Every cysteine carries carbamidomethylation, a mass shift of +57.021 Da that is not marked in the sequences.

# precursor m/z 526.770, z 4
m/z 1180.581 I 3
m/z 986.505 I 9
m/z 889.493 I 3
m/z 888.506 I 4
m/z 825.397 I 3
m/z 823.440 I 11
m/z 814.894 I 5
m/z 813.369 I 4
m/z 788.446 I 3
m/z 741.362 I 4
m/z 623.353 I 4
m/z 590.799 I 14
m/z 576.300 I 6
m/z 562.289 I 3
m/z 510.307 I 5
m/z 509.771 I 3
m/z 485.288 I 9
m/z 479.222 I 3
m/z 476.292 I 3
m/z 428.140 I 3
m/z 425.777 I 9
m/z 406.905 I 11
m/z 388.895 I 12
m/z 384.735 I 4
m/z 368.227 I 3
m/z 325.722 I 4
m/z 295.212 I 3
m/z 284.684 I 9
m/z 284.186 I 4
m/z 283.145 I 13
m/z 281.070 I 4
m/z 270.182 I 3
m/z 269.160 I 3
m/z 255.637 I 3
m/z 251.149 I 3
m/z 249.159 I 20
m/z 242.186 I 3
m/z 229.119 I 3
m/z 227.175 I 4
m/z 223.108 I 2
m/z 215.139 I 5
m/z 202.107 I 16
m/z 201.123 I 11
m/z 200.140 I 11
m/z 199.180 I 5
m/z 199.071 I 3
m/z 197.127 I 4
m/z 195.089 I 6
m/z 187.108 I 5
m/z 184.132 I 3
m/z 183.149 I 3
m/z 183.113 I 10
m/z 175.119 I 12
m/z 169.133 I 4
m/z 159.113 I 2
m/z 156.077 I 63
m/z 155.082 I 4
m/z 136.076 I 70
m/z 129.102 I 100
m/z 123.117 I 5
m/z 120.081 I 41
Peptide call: AKLYFDSVGHYSRPDVLH (confidence 99%)
Modified residues: none
Chemical formula: C97H142N26O27
Explained intensity: 46%
Cleavages seen: 10 of 17
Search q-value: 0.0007
Explained peaks: 136.076 -> immonium Y, 156.077 -> y(1), 120.081 -> immonium F, 590.799 -> y(10)^2, 200.140 -> b(2), 823.440 -> y(7), 183.113 -> b(2)-17, 986.505 -> y(8), 195.089 -> GH internal, 187.108 -> SV internal, 814.894 -> y(14)^2, 741.362 -> y(13)^2, 623.353 -> b(5), 562.289 -> y(9)^2, 242.186 -> KL internal, 1180.581 -> y(10), 269.160 -> y(2), 368.227 -> y(3), 295.212 -> b(3)-18, 251.149 -> y(2)-18, 476.292 -> b(4), 159.113 -> SV-28 internal

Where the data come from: The sample was taken from Arabidopsis thaliana. Sample conditions: material: seedlings; time: 10 days growth; medium: liquid half-strength Murashige and Skoog with 1% sucrose; extract: microsomal fraction, anti-GFP immunoprecipitation. Proteins were subjected to digestion with trypsin. Acquisition details: instrument Q Exactive HF, fragmentation HCD.